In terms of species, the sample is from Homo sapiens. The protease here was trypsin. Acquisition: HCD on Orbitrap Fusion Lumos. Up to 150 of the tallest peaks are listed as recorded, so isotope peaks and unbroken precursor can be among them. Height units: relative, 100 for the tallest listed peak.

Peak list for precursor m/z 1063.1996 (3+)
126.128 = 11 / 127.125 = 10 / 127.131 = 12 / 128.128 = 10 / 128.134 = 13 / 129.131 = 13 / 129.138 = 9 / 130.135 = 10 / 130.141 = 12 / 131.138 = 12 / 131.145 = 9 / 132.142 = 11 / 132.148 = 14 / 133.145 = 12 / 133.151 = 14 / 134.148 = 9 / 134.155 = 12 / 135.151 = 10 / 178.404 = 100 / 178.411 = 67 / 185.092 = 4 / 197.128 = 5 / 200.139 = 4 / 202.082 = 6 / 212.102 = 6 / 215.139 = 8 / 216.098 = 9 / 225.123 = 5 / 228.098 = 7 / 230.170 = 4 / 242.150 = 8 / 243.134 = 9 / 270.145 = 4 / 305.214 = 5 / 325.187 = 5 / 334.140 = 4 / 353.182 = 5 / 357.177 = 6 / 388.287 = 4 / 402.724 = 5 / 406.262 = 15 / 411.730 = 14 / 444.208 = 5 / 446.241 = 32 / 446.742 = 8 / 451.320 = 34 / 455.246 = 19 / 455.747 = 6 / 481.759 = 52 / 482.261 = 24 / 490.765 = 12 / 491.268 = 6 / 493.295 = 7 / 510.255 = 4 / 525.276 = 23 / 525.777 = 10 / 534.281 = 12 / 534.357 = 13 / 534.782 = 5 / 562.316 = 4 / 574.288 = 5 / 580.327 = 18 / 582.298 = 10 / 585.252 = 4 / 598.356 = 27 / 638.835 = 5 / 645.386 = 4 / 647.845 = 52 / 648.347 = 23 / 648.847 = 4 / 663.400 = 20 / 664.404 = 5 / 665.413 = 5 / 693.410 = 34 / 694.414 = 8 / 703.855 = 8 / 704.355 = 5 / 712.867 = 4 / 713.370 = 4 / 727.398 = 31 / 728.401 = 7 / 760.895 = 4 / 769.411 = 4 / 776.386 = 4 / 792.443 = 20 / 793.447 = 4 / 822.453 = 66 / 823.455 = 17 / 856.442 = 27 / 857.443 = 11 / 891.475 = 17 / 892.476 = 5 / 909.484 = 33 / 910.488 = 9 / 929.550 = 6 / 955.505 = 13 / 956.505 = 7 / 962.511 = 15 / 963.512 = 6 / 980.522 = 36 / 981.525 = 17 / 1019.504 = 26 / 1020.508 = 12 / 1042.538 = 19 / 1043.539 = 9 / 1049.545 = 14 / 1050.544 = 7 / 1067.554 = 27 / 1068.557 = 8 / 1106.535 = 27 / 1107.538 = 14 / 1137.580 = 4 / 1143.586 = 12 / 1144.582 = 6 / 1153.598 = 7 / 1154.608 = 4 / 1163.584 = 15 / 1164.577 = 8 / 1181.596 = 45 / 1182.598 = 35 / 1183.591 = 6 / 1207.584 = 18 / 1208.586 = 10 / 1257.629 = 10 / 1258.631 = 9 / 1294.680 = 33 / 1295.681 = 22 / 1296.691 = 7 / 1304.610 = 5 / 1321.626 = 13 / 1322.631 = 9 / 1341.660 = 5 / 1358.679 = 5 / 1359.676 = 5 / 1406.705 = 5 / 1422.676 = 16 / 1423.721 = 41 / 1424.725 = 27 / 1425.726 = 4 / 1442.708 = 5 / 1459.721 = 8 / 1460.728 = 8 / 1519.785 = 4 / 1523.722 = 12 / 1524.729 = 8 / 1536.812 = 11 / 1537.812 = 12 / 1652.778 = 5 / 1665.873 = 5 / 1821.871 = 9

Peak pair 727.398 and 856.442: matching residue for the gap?
Gap: 129.044 | Match: glutamate (E) | Residue mass: 129.043

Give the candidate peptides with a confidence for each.
(+304.21)-TSSLESASNIELQTTNTSYEEM(+15.99)K(+304.21) (99%)

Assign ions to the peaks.
822.453 (b5); 1181.596 (b9); 1423.721 (b11); 980.522 (b7); 1182.598 (b9 13C); 451.320 (y1); 693.410 (b4); 1294.680 (b10); 909.484 (b6); 727.398 (y3); 1424.725 (b11 13C); 856.442 (y4); 598.356 (y2); 1067.554 (b8); 1106.535 (y6); 1019.504 (y5); 1295.681 (b10 13C); 792.443 (y4-CH4SO); 663.400 (y3-CH4SO); 1042.538 (y6-CH4SO); 1207.584 (y7); 580.327 (b3); 891.475 (b6-H2O); 823.455 (b5 13C); 981.525 (b7 13C); 1422.676 (y9); 1163.584 (b9-H2O); 406.262 (b1); 962.511 (b7-H2O); 132.148 (tag reporter); 1107.538 (y6 13C); 133.151 (tag reporter); 1049.545 (b8-H2O); 955.505 (y5-CH4SO); 128.134 (tag reporter); 534.357 (y2-CH4SO); 1321.626 (y8); 129.131 (tag reporter); 134.155 (tag reporter); 133.145 (tag reporter); 1143.586 (y7-CH4SO); 127.131 (tag reporter); 131.138 (tag reporter); 1523.722 (y10); 1537.812 (b12 13C); 130.141 (tag reporter); 1020.508 (y5 13C); 857.443 (y4 13C); 132.142 (tag reporter); 126.128 (tag reporter); 1536.812 (b12); 1257.629 (y8-CH4SO); 128.128 (tag reporter); 130.135 (tag reporter); 135.151 (tag reporter); 1208.586 (y7 13C); 127.125 (tag reporter); 134.148 (tag reporter); 129.138 (tag reporter); 910.488 (b6 13C); 1043.539 (y6-CH4SO 13C); 1322.631 (y8 13C); 216.098 (TN internal); 131.145 (tag reporter); 1258.631 (y8-CH4SO 13C); 243.134 (LE internal); 1524.729 (y10 13C); 1068.557 (b8 13C); 694.414 (b4 13C); 242.150 (LQ internal); 215.139 (LE-CO internal); 1460.728 (y10-CH4SO 13C); 1459.721 (y10-CH4SO); 1153.598 (a9); 728.401 (y3 13C); 1050.544 (b8-H2O 13C); 1296.691 (b10 13C2); 956.505 (y5-CH4SO 13C); 493.295 (b2); 1183.591 (b9 13C2); 357.177 (NIE internal); 1144.582 (y7-CH4SO 13C); 202.082 (SN internal); 963.512 (b7-H2O 13C); 1358.679 (y9-CH4SO); 444.208 (SNIE internal); 1406.705 (b11-NH3); 225.123 (LE-H2O internal); 1359.676 (y9-CH4SO 13C); 892.476 (b6-H2O 13C); 664.404 (y3-CH4SO 13C); 305.214 (tag ion); 665.413 (a4); 793.447 (y4-CH4SO 13C); 562.316 (b3-H2O); 1154.608 (a9 13C); 1519.785 (b12-NH3); 510.255 (y5 2+); 1425.726 (b11 13C2)

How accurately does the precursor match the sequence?
Expected m/z 1063.1984; deviation +1.1 ppm.

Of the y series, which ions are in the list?
y1, y2, y3, y4, y5, y6, y7, y8, y9 and y10.

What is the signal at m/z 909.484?
The peak at m/z 909.484 is assigned to b6, which represents the first 6 residues (TSSLES), charge 1+.

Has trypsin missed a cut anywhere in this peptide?
Zero.